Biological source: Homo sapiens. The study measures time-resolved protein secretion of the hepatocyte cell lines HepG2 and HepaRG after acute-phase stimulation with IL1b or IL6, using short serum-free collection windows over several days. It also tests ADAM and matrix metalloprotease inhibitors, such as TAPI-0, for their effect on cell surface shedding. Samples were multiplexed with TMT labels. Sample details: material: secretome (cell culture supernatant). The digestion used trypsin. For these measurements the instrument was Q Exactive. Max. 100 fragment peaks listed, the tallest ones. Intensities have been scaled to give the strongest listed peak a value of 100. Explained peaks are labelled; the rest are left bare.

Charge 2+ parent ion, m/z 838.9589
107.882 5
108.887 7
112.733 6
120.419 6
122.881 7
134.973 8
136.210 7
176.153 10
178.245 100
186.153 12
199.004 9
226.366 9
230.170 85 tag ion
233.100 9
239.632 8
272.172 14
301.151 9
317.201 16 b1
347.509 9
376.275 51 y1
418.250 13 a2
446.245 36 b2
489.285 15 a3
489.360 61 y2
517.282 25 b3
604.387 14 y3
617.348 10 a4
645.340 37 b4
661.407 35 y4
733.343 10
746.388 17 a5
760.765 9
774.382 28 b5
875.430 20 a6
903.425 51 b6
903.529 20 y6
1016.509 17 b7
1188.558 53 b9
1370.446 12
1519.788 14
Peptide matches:
- (tmt)-SEAQEEIGDLK(tmt) - almost certain
Chemical formula: C66[13C]8H123N15[15N]2O26 | Calculated mass: 1675.9034 Da | Cleavages seen: 10 of 10 | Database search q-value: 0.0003 | Source protein: Cytospin-A (SPECC1L, Q69YQ0) | Order not fixed by the main ion series: none